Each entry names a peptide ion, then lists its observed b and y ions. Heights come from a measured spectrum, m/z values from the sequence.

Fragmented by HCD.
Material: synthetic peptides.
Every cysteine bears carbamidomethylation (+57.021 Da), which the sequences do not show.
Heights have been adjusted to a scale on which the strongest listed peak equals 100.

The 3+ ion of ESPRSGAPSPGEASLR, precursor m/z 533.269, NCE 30
365.198   100 y(7)++; 729.389   64 y(7)+; 685.326   41 b(7)+;
869.411   39 b(9)+; 632.336   37 y(6)+; 691.363   17 y(14)++;
446.272   16 y(4)+; 816.421   14 y(8)+; 575.315   11 y(5)+;
457.241   10 y(9)++; 375.235   7 y(3)+; 391.693   7 b(8)++;
175.119   4 y(1)+; 217.082   3 b(2)+; 435.209   2 b(9)++;
966.464   2 b(10)+

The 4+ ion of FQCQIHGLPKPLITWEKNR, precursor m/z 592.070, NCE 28
697.382   100 y(17)+++; 691.401   18 y(11)++; 276.134   17 b(2)+;
578.827   16 y(9)++; 740.069   15 y(18)+++; 833.426   10 y(6)+;
776.454   8 y(13)++; 732.379   8 y(5)+; 844.983   7 y(14)++;
546.299   6 y(4)+; 601.353   6 y(15)+++; 563.658   4 y(14)+++;
946.510   3 y(7)+; 417.257   3 y(3)+; 984.472   3 b(8)+;
511.618   3 b(13)+++; 1156.647   2 y(9)+; 517.972   2 y(13)+++;
644.039   2 y(16)+++; 417.217   2 y(6)++; 492.740   2 b(8)++;
461.270   2 y(11)+++; 766.924   2 b(13)++; 175.119   2 y(1)+;
901.525   2 y(15)++; 1059.595   1 y(8)+

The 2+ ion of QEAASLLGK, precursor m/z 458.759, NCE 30
147.113   100 y(1)+; 517.334   84 y(5)+; 204.134   82 y(2)+;
659.409   62 y(7)+; 317.218   52 y(3)+; 588.372   47 y(6)+;
430.302   25 y(4)+; 258.108   11 b(2)+